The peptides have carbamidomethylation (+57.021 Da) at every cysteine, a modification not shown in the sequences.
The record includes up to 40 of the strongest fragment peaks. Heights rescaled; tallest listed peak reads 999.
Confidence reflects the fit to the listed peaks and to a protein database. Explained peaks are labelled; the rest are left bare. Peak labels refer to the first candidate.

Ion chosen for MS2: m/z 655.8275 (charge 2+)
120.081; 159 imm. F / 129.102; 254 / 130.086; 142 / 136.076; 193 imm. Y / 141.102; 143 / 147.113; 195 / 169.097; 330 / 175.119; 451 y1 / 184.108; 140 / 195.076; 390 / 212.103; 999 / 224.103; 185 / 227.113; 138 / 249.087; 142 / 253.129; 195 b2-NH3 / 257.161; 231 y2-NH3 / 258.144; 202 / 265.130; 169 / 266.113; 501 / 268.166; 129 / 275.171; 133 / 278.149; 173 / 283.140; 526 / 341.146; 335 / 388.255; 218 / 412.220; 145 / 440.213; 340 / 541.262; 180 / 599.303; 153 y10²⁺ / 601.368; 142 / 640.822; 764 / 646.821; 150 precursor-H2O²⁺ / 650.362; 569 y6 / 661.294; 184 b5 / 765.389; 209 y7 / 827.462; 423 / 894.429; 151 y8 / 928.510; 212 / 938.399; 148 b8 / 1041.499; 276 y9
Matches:
* (+26)-SRFEDGYGVVR (medium)

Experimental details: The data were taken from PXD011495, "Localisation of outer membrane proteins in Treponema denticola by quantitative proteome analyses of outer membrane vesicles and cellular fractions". The sample comes from Treponema denticola ATCC 35405. Recorded for this sample: strain: ATCC 35405. The peptides come from proteins digested with trypsin. Acquired on Q Exactive.